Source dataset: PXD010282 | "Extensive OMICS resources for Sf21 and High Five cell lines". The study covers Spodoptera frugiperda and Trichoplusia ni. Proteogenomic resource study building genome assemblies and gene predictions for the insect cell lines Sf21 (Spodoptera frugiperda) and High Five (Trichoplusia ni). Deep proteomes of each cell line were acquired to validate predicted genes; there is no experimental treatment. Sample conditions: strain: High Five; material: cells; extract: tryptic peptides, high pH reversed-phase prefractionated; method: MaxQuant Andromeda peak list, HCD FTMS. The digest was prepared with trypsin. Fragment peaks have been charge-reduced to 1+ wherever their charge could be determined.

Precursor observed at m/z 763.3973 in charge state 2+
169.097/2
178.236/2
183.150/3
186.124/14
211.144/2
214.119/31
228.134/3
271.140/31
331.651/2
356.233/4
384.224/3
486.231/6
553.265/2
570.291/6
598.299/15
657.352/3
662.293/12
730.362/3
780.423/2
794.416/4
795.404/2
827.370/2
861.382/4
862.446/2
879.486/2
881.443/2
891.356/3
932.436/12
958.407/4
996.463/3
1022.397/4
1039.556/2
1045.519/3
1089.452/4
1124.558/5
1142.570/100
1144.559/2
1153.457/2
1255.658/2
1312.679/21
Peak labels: y4 (486.231) | y6 (730.362) | y8 (932.436) | y9 (1045.519) | y10 (1142.570) | y11 (1255.658) | y12 (1312.679) | b2 (214.119) | b3 (271.140) | b4 (384.224) | y10-H2O (1124.558) | a2 (186.124) | a4 (356.233) | int(LP-CO) (183.150) | int(LP) (211.144) | int(PIAMML) (657.352)
Peptide call: NVGLPIAMMLHSDK
Match confidence: 99%
Mods: none
Theoretical neutral mass: 1524.7793 Da
Error: +0.5 ppm
Explained intensity: 74%